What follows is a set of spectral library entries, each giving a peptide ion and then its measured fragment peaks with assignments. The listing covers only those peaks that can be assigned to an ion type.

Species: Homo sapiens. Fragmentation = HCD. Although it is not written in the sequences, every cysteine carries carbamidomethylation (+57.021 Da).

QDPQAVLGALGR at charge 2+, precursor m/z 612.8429
86.097	55	imm L/I
88.040	4	imm D
101.071	3	a1
171.112	2	AV internal
175.119	4	y1
198.124	2	PQ-CO internal
216.098	4	a2
226.118	37	PQ internal
232.141	12	y2
242.149	2	LGA internal
244.093	5	b2
297.156	15	PQA internal
299.171	3	QAV internal
324.119	5	b3-NH3
341.146	14	b3
345.224	9	y3
396.224	6	PQAV internal
416.258	5	y4
452.178	56	b4-NH3
473.283	56	y5
482.787	6	y10-NH3++
491.296	21	y10++
523.214	70	b5-NH3
586.367	100	y6
622.282	13	b6-NH3
685.435	40	y7
756.471	28	y8
867.500	2	y9-NH3
884.524	3	y9
Certainty: probable, 90%